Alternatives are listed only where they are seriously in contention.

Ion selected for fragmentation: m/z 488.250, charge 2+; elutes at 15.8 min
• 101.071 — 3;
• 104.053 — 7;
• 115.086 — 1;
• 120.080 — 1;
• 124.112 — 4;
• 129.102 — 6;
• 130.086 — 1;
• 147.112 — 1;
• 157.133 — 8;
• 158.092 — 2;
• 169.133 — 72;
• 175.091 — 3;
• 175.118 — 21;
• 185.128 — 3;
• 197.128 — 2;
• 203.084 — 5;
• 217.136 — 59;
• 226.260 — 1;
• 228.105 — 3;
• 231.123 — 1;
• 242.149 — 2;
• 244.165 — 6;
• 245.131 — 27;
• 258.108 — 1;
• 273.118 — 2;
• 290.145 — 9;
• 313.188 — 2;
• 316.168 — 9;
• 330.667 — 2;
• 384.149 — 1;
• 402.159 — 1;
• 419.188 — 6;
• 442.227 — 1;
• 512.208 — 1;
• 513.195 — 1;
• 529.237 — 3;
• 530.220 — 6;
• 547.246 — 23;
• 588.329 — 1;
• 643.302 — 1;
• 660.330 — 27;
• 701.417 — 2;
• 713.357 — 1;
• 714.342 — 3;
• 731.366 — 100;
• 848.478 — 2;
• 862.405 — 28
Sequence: LMALQEDR
P(correct): 99%
Modified residues: none | Formula: C40H70N12O14S | Calculated mass: 974.4855 Da | Species: Homo sapiens
Identified fragments:
• 101.071 — 3 imm Q;
• 104.053 — 7 imm M;
• 115.086 — 1 ?;
• 120.080 — 1 ?;
• 124.112 — 4 ?;
• 129.102 — 6 ?;
• 130.086 — 1 ?;
• 147.112 — 1 ?;
• 157.133 — 8 internal AL-28;
• 158.092 — 2 y1-17;
• 169.133 — 72 ?;
• 175.091 — 3 internal MA-28;
• 175.118 — 21 y1;
• 185.128 — 3 internal AL;
• 197.128 — 2 ?;
• 203.084 — 5 internal MA;
• 217.136 — 59 a2;
• 226.260 — 1 ?;
• 228.105 — 3 ?;
• 231.123 — 1 ?;
• 242.149 — 2 internal LQ;
• 244.165 — 6 ?;
• 245.131 — 27 b2;
• 258.108 — 1 internal QE;
• 273.118 — 2 y2-17;
• 290.145 — 9 y2;
• 313.188 — 2 internal ALQ;
• 316.168 — 9 b3;
• 330.667 — 2 y5^2+;
• 384.149 — 1 ?;
• 402.159 — 1 y3-17;
• 419.188 — 6 y3;
• 442.227 — 1 internal ALQE;
• 512.208 — 1 ?;
• 513.195 — 1 ?;
• 529.237 — 3 y4-18;
• 530.220 — 6 y4-17;
• 547.246 — 23 y4;
• 588.329 — 1 ?;
• 643.302 — 1 y5-17;
• 660.330 — 27 y5;
• 701.417 — 2 ?;
• 713.357 — 1 y6-18;
• 714.342 — 3 y6-17;
• 731.366 — 100 y6;
• 848.478 — 2 ?;
• 862.405 — 28 y7

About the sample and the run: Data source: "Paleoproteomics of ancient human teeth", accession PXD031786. Derived from Homo sapiens. Protease: trypsin. Spectra from Orbitrap Exploris 480.